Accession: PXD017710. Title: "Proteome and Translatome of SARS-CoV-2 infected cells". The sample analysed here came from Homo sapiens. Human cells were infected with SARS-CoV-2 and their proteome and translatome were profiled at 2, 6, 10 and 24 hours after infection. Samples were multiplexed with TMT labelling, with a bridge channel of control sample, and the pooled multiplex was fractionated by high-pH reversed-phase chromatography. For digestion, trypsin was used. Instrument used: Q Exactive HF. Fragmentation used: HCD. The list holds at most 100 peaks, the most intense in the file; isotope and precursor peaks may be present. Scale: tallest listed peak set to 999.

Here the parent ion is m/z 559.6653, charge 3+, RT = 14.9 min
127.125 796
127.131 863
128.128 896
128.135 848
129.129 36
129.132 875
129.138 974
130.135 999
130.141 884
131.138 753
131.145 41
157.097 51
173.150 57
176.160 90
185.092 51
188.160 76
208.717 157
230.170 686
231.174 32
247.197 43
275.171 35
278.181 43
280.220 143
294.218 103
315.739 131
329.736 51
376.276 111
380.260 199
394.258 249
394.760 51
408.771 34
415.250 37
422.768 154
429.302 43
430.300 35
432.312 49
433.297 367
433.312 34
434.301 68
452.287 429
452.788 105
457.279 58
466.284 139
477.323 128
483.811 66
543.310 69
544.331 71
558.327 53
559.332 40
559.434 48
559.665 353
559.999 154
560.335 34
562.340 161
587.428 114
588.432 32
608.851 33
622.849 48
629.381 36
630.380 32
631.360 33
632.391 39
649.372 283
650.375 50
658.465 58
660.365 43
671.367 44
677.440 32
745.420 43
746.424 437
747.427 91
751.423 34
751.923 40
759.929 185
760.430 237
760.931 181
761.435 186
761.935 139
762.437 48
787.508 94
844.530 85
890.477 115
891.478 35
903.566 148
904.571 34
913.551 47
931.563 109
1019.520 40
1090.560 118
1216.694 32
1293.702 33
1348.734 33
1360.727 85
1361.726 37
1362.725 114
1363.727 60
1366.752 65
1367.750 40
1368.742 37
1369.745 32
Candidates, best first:
1. (+229.16)-K(+229.16)AEGSPSEGK(+229.16)	confident
Chemical formula: C64[13C]12H128N15[15N]3O23 | Monoisotopic mass: 1675.9713 Da | Share of listed intensity explained: 76% | Bonds covered: 9 of 9 | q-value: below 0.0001 | Source protein: Ribosome-binding protein 1 (RRBP1, Q9P2E9) | Location: 569-578 | Taxon: Homo sapiens | Order not fixed by the main ion series: none
Peak labels: y1 (376.276); y2 (433.297); y3 (562.340); y4 (649.372); y5 (746.424); y7 (890.477); y8 (1019.520); y9 (1090.560); b1 (587.428); b1^2 (294.218); b2 (658.465); b2^2 (329.736); b3 (787.508); b3^2 (394.258); b4 (844.530); b4^2 (422.768); b5 (931.563); b5^2 (466.284); b8^2 (622.849); y3-H2O (544.331); y4-H2O (631.360); b5-H2O (913.551); b5-H2O^2 (457.279); a5 (903.566); p^3 (559.665); int SP-CO (157.097); int SP (185.092); whole tag (230.170); reporter ion (127.125); reporter ion (127.131); reporter ion (128.128); reporter ion (128.135); reporter ion (129.129); reporter ion (129.132); reporter ion (129.138); reporter ion (130.135); reporter ion (130.141); reporter ion (131.138); reporter ion (131.145); whole tag iso1 (231.174); b3^2 iso1 (394.760); y2 iso1 (434.301); p^3 iso1 (559.999); p^3 iso2 (560.335); b1 iso1 (588.432); y4 iso1 (650.375); y5 iso1 (747.427); y7 iso1 (891.478); a5 iso1 (904.571)